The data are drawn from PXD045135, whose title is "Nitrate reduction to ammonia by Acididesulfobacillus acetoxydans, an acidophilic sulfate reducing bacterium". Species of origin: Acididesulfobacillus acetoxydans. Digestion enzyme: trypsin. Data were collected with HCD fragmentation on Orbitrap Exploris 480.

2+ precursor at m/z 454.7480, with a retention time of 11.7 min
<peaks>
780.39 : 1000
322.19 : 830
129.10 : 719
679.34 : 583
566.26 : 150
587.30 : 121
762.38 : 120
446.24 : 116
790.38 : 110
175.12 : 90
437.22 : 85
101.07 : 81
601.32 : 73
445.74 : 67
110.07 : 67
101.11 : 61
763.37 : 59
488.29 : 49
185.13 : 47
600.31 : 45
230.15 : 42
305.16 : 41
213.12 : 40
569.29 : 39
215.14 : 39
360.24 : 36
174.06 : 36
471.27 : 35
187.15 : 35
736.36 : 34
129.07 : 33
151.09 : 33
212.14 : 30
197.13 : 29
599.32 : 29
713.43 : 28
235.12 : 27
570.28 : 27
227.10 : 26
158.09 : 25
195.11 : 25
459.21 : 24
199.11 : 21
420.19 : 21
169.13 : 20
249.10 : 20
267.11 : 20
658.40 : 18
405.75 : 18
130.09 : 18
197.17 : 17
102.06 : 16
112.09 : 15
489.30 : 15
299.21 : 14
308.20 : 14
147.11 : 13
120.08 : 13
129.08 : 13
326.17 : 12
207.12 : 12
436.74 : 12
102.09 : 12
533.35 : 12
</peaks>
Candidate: KTLEDFR
How sure: 99%
Modifications: none
Error: +5.6 ppm
Backbone bonds with an ion: 6 of 6
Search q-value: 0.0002
Source protein: Nicotinate phosphoribosyltransferase (DEACI_0507, A0A8S0Y237)
Position in protein: 394-400
Species: Acididesulfobacillus acetoxydans
Neutral mass: 907.481 Da
Stretches of unproven order: none
Peak assignments: a1 = 101.11; E immonium = 102.06; R-17 immonium = 112.09; F immonium = 120.08; y1-17 = 158.09; y1 = 175.12; int(TL-28) = 187.15; int(TL-18) = 197.13; b2-18 = 212.14; b2-17 = 213.12; int(TL) = 215.14; b2 = 230.15; y2-17 = 305.16; y2 = 322.19; y3-17 = 420.19; y3 = 437.22; prec-18^2 = 445.74; prec-17^2 = 446.24; int(TLED) = 459.21; y4 = 566.26; b5-18 = 569.29; b5-17 = 570.28; b5 = 587.30; y5 = 679.34; y6-18 = 762.38; y6-17 = 763.37; y6 = 780.39